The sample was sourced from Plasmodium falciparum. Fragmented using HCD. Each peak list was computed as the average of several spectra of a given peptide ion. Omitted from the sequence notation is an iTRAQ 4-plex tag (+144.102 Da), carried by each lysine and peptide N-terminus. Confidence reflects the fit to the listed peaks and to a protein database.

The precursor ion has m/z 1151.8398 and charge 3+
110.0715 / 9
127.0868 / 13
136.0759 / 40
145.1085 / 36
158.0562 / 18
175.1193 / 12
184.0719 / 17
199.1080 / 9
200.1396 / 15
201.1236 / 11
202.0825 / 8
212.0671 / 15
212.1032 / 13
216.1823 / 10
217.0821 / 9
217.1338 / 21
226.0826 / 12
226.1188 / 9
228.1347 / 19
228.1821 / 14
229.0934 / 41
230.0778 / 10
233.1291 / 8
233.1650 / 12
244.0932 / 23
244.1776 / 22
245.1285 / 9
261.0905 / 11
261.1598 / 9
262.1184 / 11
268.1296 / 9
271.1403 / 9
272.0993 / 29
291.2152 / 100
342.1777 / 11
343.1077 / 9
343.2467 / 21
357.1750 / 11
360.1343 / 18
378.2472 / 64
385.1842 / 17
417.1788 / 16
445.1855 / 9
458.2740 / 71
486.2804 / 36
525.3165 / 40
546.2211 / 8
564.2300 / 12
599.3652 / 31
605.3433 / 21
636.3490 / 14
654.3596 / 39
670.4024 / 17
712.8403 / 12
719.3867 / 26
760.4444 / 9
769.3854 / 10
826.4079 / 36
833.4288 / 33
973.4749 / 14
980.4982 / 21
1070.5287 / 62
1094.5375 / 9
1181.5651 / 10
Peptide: VVDFNNFNS(+79.97)NFINNMMEEPFGDEFSK (0.99)
Modified residues: phosphorylation on S9 | Matched intensity: 65% | Stretches of unproven order: S9-E18
Matched peaks: 145.1085 is intact tag, 200.1396 is IN-28 internal, 216.1823 is a1, 217.1338 is PF-28 internal, 228.1347 is IN internal, 229.0934 is NN internal, 233.1650 is FI-28 internal, 244.1776 is b1, 245.1285 is PF internal, 261.0905 is ME internal, 261.1598 is FI internal, 262.1184 is FN internal, 291.2152 is y1, 342.1777 is INN internal, 343.2467 is b2, 360.1343 is NNM internal, 378.2472 is y2, 417.1788 is PFGD internal, 458.2740 is b3, 525.3165 is y3, 546.2211 is PFGDE internal, 605.3433 is b4, 636.3490 is y4-18, 654.3596 is y4, 719.3867 is b5, 769.3854 is y5, 826.4079 is y6, 833.4288 is b6, 973.4749 is y7, 980.4982 is b7, 1070.5287 is y8, 1094.5375 is b8, 1181.5651 is y9-18